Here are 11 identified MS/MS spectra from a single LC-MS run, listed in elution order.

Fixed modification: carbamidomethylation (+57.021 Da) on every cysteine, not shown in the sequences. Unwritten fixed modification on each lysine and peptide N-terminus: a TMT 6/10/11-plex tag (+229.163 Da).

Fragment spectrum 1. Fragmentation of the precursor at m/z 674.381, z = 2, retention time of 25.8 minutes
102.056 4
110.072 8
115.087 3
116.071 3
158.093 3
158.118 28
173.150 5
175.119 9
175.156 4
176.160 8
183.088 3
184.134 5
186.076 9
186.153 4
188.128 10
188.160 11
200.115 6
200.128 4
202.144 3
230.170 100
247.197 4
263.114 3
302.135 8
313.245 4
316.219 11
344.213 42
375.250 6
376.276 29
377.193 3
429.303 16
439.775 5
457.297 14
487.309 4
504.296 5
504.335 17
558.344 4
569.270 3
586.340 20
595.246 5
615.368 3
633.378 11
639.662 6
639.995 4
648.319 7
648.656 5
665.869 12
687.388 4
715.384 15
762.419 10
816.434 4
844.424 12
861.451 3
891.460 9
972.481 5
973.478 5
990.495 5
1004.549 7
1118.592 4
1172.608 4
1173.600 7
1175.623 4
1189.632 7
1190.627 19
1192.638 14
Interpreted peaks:
- 376.276: y1 +K
- 504.335: y2 +Q
- 633.378: y3 +E
- 762.419: y4 +E
- 891.460: y5 +E
- 1004.549: y6 +L
- 344.213: b1 +N
- 457.297: b2 +L
- 586.340: b3 +E
- 715.384: b4 +E
- 844.424: b5 +E
- 972.481: b6 +Q
- 487.309: y2-17
- 615.368: y3-18
- 316.219: a1
- 429.303: a2
- 558.344: a3
- 687.388: a4
- 816.434: a5
- 665.869: p-17^2
- 102.056: Imm-E
- 230.170: tag ion
- 973.478: b6 isotope
Hits:
1) NLEEEQK 99%

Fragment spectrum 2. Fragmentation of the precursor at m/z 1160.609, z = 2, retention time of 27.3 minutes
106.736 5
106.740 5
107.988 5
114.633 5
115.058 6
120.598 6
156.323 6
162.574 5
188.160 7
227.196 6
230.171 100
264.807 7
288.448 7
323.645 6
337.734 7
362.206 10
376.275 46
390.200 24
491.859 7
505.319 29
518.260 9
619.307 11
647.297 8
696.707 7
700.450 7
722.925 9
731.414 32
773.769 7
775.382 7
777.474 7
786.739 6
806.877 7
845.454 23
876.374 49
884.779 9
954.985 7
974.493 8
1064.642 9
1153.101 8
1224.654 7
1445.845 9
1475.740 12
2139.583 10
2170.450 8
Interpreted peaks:
- 376.275: y1 +K
- 505.319: y2 +E
- 731.414: y4 +PE
- 845.454: y5 +N
- 974.493: y6 +E
- 722.925: y8^2 +IK
- 390.200: b1 +C
- 518.260: b2 +Q
- 647.297: b3 +E
- 876.374: b6 +GGD
- 1475.740: b9 +IKE
- 362.206: a1
- 619.307: a3
- 230.171: tag ion
Hits:
1) CQEGGDIKENPEEK 99%

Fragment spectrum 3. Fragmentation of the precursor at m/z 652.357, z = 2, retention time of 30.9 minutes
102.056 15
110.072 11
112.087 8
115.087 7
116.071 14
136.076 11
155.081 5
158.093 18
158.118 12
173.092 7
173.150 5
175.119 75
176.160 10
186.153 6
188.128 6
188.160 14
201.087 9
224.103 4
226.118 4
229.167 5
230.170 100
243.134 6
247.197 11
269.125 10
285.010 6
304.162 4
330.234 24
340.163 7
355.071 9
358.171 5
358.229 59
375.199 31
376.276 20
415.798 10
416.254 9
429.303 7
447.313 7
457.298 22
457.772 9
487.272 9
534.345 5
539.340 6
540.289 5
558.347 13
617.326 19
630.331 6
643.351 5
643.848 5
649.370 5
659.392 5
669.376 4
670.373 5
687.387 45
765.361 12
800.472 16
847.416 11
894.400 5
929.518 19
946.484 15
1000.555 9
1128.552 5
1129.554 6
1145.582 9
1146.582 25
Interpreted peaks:
- 175.119: y1 +R
- 304.162: y2 +E
- 375.199: y3 +A
- 617.326: y5 +LE
- 847.416: y7 +TE
- 946.484: y8 +V
- 358.229: b1 +Q
- 457.298: b2 +V
- 558.347: b3 +T
- 687.387: b4 +E
- 800.472: b5 +L
- 929.518: b6 +E
- 1000.555: b7 +A
- 158.093: y1-17
- 358.171: y3-17
- 669.376: b4-18
- 330.234: a1
- 429.303: a2
- 659.392: a4
- 643.351: p-18^2
- 643.848: p-17^2
- 173.092: int(EA-28)
- 201.087: int(EA)
- 243.134: int(EL)
- 102.056: Imm-E
- 112.087: Imm-R-17
- 230.170: tag ion
Hits:
1) QVTELEAER 99%

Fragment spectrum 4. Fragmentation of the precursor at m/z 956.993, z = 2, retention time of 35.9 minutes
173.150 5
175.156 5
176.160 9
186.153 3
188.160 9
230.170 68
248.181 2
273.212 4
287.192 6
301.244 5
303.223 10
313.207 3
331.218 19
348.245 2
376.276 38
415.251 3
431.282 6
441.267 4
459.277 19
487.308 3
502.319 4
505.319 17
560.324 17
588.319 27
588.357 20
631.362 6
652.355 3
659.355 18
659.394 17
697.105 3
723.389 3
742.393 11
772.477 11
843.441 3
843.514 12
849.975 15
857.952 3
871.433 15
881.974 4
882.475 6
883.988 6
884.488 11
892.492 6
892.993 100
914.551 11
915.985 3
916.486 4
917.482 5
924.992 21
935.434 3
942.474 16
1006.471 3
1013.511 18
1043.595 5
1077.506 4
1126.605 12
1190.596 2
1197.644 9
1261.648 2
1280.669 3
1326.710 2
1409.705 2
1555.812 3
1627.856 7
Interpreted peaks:
- 376.276: y1 +K
- 505.319: y2 +E
- 652.355: y3 +M(ox)
- 723.389: y4 +A
- 331.218: b1 +T
- 459.277: b2 +Q
- 588.319: b3 +E
- 659.355: b4 +A
- 935.434: b6 +M(ox)E
- 1006.471: b7 +A
- 1077.506: b8 +A
- 1190.596: b9 +L
- 487.308: y2-18
- 588.357: y3-64
- 659.394: y4-64
- 772.477: y5-64
- 843.514: y6-64
- 914.551: y7-64
- 1043.595: y8-64
- 441.267: b2-18
- 742.393: b5-64
- 871.433: b6-64
- 942.474: b7-64
- 1013.511: b8-64
- 303.223: a1
- 431.282: a2
- 560.324: a3
- 631.362: a4
- 924.992: p-64^2
- 230.170: tag ion
Hits:
1) TQEAM(ox)EAALAM(ox)EK 99%

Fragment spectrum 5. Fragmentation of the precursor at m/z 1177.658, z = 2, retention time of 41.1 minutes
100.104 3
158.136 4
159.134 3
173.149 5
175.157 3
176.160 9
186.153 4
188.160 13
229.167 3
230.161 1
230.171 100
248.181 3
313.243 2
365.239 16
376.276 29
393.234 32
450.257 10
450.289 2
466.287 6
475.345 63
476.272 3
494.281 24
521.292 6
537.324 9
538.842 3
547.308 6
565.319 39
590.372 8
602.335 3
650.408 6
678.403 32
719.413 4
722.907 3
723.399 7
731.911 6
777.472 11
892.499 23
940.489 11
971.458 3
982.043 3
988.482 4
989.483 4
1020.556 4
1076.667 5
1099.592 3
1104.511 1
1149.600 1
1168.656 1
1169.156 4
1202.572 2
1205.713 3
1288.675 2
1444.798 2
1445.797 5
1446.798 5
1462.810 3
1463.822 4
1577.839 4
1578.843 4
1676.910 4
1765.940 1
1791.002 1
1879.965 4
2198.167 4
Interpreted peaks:
- 376.276: y1 +K
- 475.345: y2 +V
- 590.372: y3 +D
- 719.413: y4 +E
- 1076.667: y5 +K
- 1205.713: y6 +E
- 1462.810: y8 +QE
- 731.911: y8^2
- 1577.839: y9 +D
- 1676.910: y10 +V
- 393.234: b1 +Y
- 494.281: b2 +T
- 565.319: b3 +A
- 678.403: b4 +L
- 777.472: b5 +V
- 892.499: b6 +D
- 1020.556: b7 +Q
- 1149.600: b8 +E
- 1879.965: b12
- 940.489: b12^2
- 1444.798: y8-18
- 1445.797: y8-17
- 722.907: y8-18^2
- 723.399: y8-17^2
- 476.272: b2-18
- 547.308: b3-18
- 365.239: a1
- 466.287: a2
- 537.324: a3
- 650.408: a4
- 1168.656: p-18^2
- 602.335: int(KED)
- 230.171: tag ion
- 1169.156: p-18^2 isotope
- 1446.798: y8-17 isotope
- 1463.822: y8 isotope
- 1578.843: y9 isotope
Hits:
1) YTALVDQEEKEDVK 99%

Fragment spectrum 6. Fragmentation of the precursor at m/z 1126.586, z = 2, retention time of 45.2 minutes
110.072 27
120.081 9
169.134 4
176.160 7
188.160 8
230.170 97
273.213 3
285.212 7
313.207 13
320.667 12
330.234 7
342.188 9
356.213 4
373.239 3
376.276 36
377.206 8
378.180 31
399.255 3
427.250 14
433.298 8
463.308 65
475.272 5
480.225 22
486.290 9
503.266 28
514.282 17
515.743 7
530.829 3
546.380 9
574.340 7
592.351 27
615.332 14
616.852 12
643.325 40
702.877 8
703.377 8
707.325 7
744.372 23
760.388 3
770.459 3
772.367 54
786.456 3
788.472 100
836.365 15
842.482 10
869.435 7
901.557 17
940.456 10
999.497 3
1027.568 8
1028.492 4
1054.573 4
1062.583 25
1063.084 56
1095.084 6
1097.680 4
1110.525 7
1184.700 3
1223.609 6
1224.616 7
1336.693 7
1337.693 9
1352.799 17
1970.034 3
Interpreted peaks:
- 376.276: y1 +K
- 463.308: y2 +S
- 592.351: y3 +E
- 788.472: y5 +PV
- 901.557: y6 +L
- 377.206: b1 +M(ox)
- 707.325: b4 +NSE
- 836.365: b5 +E
- 574.340: y3-18
- 770.459: y5-18
- 1097.680: y8-64
- 1352.799: y11-64
- 427.250: b2-64
- 514.282: b3-64
- 643.325: b4-64
- 772.367: b5-64
- 940.456: b7-64
- 230.170: tag ion
Hits:
1) M(ox)NSEEPASM(ox)ILPVESK 99%

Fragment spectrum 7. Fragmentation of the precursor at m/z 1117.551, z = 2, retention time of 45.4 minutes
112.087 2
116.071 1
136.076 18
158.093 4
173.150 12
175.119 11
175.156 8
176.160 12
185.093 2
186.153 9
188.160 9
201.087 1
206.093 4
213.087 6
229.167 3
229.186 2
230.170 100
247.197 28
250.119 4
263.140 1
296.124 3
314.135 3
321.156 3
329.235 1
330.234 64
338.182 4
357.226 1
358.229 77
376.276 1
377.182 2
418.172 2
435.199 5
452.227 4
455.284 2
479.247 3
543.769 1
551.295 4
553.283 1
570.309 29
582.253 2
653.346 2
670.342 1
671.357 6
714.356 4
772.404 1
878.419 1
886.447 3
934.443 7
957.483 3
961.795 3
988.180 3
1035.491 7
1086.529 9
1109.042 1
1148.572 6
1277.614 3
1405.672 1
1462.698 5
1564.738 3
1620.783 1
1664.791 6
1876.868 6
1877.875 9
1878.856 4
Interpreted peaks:
- 175.119: y1 +R
- 338.182: y2 +Y
- 452.227: y3 +N
- 551.295: y4 +V
- 714.356: y5 +Y
- 934.443: y7 +GY
- 1035.491: y8 +T
- 1148.572: y9 +I
- 1277.614: y10 +E
- 1405.672: y12 +GA
- 1462.698: y13 +G
- 1664.791: y15 +TT
- 1876.868: y17 +PD
- 358.229: b1 +Q
- 455.284: b2 +P
- 570.309: b3 +D
- 671.357: b4 +T
- 772.404: b5 +T
- 886.447: b7 +GG
- 957.483: b8 +A
- 1086.529: b9 +E
- 158.093: y1-17
- 321.156: y2-17
- 435.199: y3-17
- 553.283: b3-17
- 653.346: b4-18
- 330.234: a1
- 1109.042: p-17^2
- 185.093: int(PD-28)
- 201.087: int(AE)
- 213.087: int(PD)
- 263.140: int(YV)
- 296.124: int(PDT-18)
- 314.135: int(PDT)
- 377.182: int(YVN)
- 112.087: Imm-R-17
- 136.076: Imm-Y
- 230.170: tag ion
- 1877.875: y17 isotope
Hits:
1) QPDTTGGAEITGYYVNYR 99%

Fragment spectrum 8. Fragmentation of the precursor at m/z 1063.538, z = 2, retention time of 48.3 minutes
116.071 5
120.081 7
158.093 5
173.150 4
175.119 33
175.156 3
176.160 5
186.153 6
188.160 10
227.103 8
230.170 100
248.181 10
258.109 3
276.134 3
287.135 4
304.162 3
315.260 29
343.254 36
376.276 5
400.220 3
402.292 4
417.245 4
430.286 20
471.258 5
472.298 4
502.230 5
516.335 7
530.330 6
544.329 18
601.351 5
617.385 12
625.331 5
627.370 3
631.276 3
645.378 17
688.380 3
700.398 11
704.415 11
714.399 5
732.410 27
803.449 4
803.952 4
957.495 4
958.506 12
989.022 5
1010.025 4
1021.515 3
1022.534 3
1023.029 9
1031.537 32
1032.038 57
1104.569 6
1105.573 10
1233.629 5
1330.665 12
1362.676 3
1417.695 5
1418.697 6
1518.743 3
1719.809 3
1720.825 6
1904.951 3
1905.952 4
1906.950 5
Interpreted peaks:
- 175.119: y1 +R
- 304.162: y2 +E
- 417.245: y3 +L
- 530.330: y4 +L
- 343.254: b1 +L
- 430.286: b2 +S
- 544.329: b3 +N
- 645.378: b4 +T
- 732.410: b5 +S
- 958.506: b7 +PE
- 1105.573: b8 +F
- 1233.629: b9 +Q
- 1362.676: b10 +E
- 158.093: y1-17
- 287.135: y2-17
- 400.220: y3-17
- 700.398: y6-64
- 957.495: y8-64
- 1104.569: y9-64
- 1330.665: y11-64
- 1417.695: y12-64
- 1518.743: y13-64
- 1719.809: y15-64
- 627.370: b4-18
- 714.399: b5-18
- 315.260: a1
- 402.292: a2
- 516.335: a3
- 617.385: a4
- 704.415: a5
- 1031.537: p-64^2
- 502.230: int(PEFQ)
- 631.276: int(PEFQE)
- 120.081: Imm-F
- 230.170: tag ion
- 1032.038: p-64^2 isotope
- 1418.697: y12-64 isotope
- 1720.825: y15-64 isotope
Hits:
1) LSNTSPEFQEM(ox)SLLER 99%

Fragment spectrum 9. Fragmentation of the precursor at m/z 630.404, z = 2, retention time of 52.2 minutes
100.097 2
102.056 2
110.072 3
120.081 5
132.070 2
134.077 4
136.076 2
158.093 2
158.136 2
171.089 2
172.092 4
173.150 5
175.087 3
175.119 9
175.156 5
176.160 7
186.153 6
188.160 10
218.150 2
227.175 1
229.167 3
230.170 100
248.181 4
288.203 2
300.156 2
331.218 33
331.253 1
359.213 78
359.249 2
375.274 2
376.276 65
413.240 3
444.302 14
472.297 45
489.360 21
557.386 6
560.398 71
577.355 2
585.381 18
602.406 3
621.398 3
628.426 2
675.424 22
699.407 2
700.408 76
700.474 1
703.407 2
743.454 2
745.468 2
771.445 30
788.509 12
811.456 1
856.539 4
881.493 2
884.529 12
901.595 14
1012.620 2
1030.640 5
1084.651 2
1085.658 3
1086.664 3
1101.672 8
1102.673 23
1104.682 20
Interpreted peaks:
- 376.276: y1 +K
- 489.360: y2 +L
- 560.398: y3 +A
- 675.424: y4 +D
- 788.509: y5 +L
- 901.595: y6 +L
- 359.213: b1 +E
- 472.297: b2 +L
- 585.381: b3 +L
- 700.408: b4 +D
- 771.445: b5 +A
- 884.529: b6 +L
- 359.249: y1-17
- 331.218: a1
- 444.302: a2
- 557.386: a3
- 743.454: a5
- 856.539: a6
- 621.398: p-18^2
- 227.175: int(LL)
- 300.156: int(LDA)
- 413.240: int(LLDA)
- 102.056: Imm-E
- 230.170: tag ion
Hits:
1) ELLDALK 99%

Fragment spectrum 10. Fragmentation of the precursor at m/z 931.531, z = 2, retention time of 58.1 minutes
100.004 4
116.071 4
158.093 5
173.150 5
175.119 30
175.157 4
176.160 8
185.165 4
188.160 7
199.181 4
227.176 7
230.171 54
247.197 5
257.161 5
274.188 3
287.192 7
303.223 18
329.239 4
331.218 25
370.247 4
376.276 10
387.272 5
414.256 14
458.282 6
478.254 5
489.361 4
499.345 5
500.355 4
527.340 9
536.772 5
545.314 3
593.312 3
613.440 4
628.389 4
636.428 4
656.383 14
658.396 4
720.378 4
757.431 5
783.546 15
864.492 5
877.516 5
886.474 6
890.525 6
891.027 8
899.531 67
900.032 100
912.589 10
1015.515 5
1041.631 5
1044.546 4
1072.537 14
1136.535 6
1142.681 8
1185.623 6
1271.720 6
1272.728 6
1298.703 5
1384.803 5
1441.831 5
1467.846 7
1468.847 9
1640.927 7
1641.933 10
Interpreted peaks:
- 175.119: y1 +R
- 274.188: y2 +V
- 387.272: y3 +L
- 500.355: y4 +L
- 613.440: y5 +L
- 783.546: y7 +GI
- 912.589: y8 +E
- 1041.631: y9 +E
- 1142.681: y10 +T
- 1271.720: y11 +E
- 1384.803: y12 +L
- 331.218: b1 +T
- 478.254: b2 +M(ox)
- 720.378: b4 +LE
- 1136.535: b8
- 158.093: y1-17
- 257.161: y2-17
- 370.247: y3-17
- 1467.846: y13-64
- 414.256: b2-64
- 527.340: b3-64
- 656.383: b4-64
- 757.431: b5-64
- 886.474: b6-64
- 1015.515: b7-64
- 1072.537: b8-64
- 1185.623: b9-64
- 1298.703: b10-64
- 303.223: a1
- 899.531: p-64^2
- 230.171: tag ion
- 900.032: p-64^2 isotope
- 1272.728: y11 isotope
- 1468.847: y13-64 isotope
Hits:
1) TM(ox)LETEEGILLLVR 99%

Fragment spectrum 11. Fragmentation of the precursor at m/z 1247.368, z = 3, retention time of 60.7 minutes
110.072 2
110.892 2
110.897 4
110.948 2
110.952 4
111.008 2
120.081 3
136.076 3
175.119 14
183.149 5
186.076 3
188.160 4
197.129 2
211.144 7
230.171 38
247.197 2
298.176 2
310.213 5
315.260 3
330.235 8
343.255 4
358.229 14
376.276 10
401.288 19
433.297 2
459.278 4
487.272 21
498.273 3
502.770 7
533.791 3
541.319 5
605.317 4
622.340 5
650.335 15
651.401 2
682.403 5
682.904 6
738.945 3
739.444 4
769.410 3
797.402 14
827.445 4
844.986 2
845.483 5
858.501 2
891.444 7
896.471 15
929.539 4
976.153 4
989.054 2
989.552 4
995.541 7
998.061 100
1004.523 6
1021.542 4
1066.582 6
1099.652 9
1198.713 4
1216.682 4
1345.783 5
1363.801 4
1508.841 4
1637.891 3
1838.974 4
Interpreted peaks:
- 376.276: y1 +K
- 433.297: y2 +G
- 651.401: y4 +AF
- 1363.801: y8
- 682.403: y8^2
- 738.945: y9^2 +I
- 844.986: y11^2 +PD
- 343.255: b1 +I
- 605.317: b3 +M(ox)D
- 891.444: b6 +ATN
- 1004.523: b7 +I
- 1216.682: b9 +LV
- 1345.783: y8-18
- 541.319: b3-64
- 827.445: b6-64
- 315.260: a1
- 120.081: Imm-F
- 136.076: Imm-Y
- 230.171: tag ion
- 682.904: y8^2 isotope
- 739.444: y9^2 isotope
Hits:
1) IM(ox)DATNILVSPLVYLYPDIPKEEAFGK 90%

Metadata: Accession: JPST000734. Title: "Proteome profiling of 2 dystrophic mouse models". The sample analysed here came from Mus musculus. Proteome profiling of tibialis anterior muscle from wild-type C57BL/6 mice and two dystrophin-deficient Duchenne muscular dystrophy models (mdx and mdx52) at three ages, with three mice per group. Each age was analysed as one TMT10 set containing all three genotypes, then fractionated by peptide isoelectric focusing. Recorded for this sample: strain: C57BL/6 background; material: tibialis anterior muscle; health: mixed: healthy and Duchenne muscular dystrophy models; time: 16 weeks of age; multiplexed genotypes: wild type, mdx, mdx52 (3 mice each); fraction: IEF fraction 35. Protease for the digest: trypsin. Mass spectrometer Q Exactive, fragmentation HCD.